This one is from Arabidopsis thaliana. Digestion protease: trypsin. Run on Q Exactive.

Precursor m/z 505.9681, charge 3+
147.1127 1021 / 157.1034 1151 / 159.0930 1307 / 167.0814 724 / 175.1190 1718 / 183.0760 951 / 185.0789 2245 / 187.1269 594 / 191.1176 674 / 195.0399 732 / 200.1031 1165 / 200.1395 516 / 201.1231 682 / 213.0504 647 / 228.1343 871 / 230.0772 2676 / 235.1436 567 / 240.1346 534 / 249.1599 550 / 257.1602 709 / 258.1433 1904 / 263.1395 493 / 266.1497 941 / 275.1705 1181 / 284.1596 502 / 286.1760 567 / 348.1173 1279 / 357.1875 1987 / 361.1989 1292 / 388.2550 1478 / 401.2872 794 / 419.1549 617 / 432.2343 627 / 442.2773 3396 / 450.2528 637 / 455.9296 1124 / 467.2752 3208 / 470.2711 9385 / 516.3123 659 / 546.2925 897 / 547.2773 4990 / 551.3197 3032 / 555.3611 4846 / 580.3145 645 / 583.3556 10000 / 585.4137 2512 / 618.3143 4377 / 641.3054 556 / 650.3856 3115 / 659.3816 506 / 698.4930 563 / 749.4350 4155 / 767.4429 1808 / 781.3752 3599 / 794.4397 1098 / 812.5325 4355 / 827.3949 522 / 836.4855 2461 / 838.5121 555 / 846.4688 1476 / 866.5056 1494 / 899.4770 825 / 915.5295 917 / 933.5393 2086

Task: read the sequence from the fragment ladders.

Precursor neutral mass is 1514.882 Da (m/z 505.9681, charge state 3+).

y ladder (C-terminus first), start = water + proton (19.018):
y1 147.1127: +128.0949 = K
y2 275.1705: +128.0578 = Q
y3 388.2550: +113.0845 = L/I
y4 551.3197: +163.0647 = Y
y5 650.3856: +99.0659 = V
y7 836.4855: +186.0999 = perhaps S + V (order unknown)
y8 933.5393: +97.0538 = P
What is left from the last y ion to MH+: 582.35 = a gap that this step does not resolve

b-ion series, N-terminus onward, starting at 1.007 (a proton):
b? 357.1875: +356.1802 = a gap that this step does not resolve
b? 470.2711: +113.0836 = L/I
b? 583.3556: +113.0845 = L/I
b? 767.4429: +184.0873 = perhaps P + S (order unknown)
b? 866.5056: +99.0627 = V

Between the cleavages of b 767.4429 and y 836.4855, by the precursor mass: 87.03 = S

These singly charged ions give only part of the sequence: [356.1802 Da]LLPSVVYLQK. Any L could be I.

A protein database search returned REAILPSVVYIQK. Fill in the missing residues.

REA weighs 356.181, for the gap of 356.1802.
Peptide mass: 1514.882 Da (calculated).

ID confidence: 99%
Fragment matches:
583.3556 → b5
470.2711 → b4
555.3611 → a5
749.4350 → b7-H2O
442.2773 → a4
467.2752 → y8 2+
650.3856 → y5
551.3197 → y4
836.4855 → y7
933.5393 → y8
357.1875 → b3
258.1433 → y2-NH3
767.4429 → b7
866.5056 → b8
388.2550 → y3
275.1705 → y2
147.1127 → y1
266.1497 → internal PSV-H2O
915.5295 → y8-H2O
546.2925 → internal PSVVY
257.1602 → y2-H2O
286.1760 → internal SVV
235.1436 → internal VY-CO
838.5121 → a8
284.1596 → internal PSV
263.1395 → internal VY